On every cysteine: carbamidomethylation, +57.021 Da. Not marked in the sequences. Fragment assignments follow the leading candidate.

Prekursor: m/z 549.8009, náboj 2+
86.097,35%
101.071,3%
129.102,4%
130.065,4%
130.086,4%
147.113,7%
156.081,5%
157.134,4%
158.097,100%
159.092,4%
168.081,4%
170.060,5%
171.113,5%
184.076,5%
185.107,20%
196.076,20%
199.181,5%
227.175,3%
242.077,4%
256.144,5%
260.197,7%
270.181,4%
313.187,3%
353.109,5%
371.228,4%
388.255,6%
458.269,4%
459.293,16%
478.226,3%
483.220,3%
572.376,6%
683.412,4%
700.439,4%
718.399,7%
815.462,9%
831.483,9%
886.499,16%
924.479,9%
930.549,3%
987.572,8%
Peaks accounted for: y1 (147.113); y2 (260.197); y3 (388.255); y4 (459.293); y5 (572.376); y6 (700.439); y7 (815.462); y8 (886.499); y1-H2O (129.102); y1-NH3 (130.086); y3-NH3 (371.228); y6-NH3 (683.412); a1 (185.107); a2 (256.144); QLA internal (313.187); immonium L/I (86.097); immonium Q (101.071); immonium W (159.092)
Likeliest peptide: [Delta:H(2)C(2)]-WADQLAQLK
Match confidence: 85%
Alternative assignments: something else [15%]
Precursor error: +0.3 ppm
Cleavages seen: 8 of 8
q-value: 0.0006
Observed mass: 1097.587 Da
Order taken from the database: none

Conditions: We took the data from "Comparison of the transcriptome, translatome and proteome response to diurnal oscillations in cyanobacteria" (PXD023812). The sample derives from Synechocystis sp. PCC 6803 substr. GT-I. Recorded for this sample: strain: PCC 6803 substrain GT-I; material: cells; medium: BG-11; setting: turbidostat photobioreactor, artificial day-night light regime, 7% CO2. Enzymatic digestion was performed using trypsin. Which instrument and fragmentation? Q Exactive HF and HCD.